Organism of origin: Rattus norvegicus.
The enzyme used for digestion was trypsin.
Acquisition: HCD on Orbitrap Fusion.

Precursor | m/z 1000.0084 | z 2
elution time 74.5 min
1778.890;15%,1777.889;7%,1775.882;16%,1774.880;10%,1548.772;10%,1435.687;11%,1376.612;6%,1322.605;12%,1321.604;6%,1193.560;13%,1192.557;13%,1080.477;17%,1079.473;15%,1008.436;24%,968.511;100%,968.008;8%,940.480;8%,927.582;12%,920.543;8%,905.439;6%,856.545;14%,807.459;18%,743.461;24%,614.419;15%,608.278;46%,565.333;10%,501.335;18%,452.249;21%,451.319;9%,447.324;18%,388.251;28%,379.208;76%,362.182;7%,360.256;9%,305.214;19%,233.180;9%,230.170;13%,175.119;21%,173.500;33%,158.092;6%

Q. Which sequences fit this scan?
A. [TMTpro]-M[Oxidation]ILEIAPTSDNDFGR
Estimated confidence: 99%

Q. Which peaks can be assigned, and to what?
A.
m/z 175.119: y1
m/z 379.208: y3
m/z 608.278: y5
m/z 1008.436: y9
m/z 1079.473: y10
m/z 1192.557: y11
m/z 1321.604: y12
m/z 452.249: b1
m/z 565.333: b2
m/z 807.459: b4
m/z 920.543: b5
m/z 158.092: y1-NH3
m/z 362.182: y3-NH3
m/z 501.335: b2-CH4SO
m/z 614.419: b3-CH4SO
m/z 743.461: b4-CH4SO
m/z 856.545: b5-CH4SO
m/z 927.582: b6-CH4SO
m/z 968.008: prec-CH4SO++
m/z 305.214: intact tag
m/z 1080.477: y10 M+1
m/z 1193.560: y11 M+1

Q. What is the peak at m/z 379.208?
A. Identity of m/z 379.208: y3 - the last 3 residues (FGR), charge 1+.

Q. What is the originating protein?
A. Neural cell adhesion molecule 2 (Ncam2, A0ABK0LEM6), residues 458 to 472.

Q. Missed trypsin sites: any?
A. The peptide contains none.